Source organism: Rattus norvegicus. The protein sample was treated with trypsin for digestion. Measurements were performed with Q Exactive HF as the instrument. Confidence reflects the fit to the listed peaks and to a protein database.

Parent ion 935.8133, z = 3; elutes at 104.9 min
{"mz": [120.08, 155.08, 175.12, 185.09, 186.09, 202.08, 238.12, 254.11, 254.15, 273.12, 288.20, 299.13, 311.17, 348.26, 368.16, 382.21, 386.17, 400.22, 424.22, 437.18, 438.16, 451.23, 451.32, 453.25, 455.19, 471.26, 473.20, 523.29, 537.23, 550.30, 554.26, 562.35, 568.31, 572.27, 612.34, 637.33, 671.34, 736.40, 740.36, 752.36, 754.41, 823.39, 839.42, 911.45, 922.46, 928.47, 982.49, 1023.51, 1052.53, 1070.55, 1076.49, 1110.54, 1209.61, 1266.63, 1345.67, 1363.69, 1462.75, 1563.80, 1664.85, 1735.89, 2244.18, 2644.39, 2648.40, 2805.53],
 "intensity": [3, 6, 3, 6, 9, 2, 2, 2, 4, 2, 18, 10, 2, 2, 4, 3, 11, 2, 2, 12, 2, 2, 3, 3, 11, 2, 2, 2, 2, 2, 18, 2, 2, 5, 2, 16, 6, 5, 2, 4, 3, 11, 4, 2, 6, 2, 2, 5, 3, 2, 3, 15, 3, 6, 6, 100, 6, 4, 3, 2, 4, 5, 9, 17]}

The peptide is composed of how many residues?
The peptide is 29 residues long.

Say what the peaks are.
- y13, 1363.69
- b6-H2O, 554.26
- y2, 288.20
- y5, 637.33
- y10, 1110.54
- b5-H2O, 455.19
- y7, 823.39
- b4, 386.17
- b3, 299.13
- internal AN, 186.09
- y14, 1462.75
- b7, 671.34
- y12, 1266.63
- y13-H2O, 1345.67
- internal PG, 155.08
- b2, 185.09
- y8, 922.46
- y9, 1023.51
- b6, 572.27
- b4-H2O, 368.16
- b9-H2O, 839.42
- y6, 752.36
- y15, 1563.80
- internal VPG, 254.15
- y16, 1664.85
- y1, 175.12
- Imm-F, 120.08
- y11, 1209.61
- b12-H2O, 1052.53
- b10, 928.47
- b8-H2O, 740.36
- b5, 473.20
- internal NS, 202.08
- b10-NH3, 911.45
- b11-NH3, 982.49
- y17, 1735.89
- internal ANS, 273.12
- b12, 1070.55

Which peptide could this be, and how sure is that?
[+42.0106]-AANSSVVSVAAAATTVPGVSTVADFSDLR - 98%

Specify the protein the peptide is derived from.
Cell division cycle 23 (Cdc23, A0A8I6AB31), residues 2 to 30.

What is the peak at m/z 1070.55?
m/z 1070.55 is assigned as b12, that is, the first 12 residues (AANSSVVSVAAA), charge 1+.

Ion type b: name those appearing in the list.
b2, b3, b4, b5, b6, b7, b10 and b12.

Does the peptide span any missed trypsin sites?
The peptide contains none.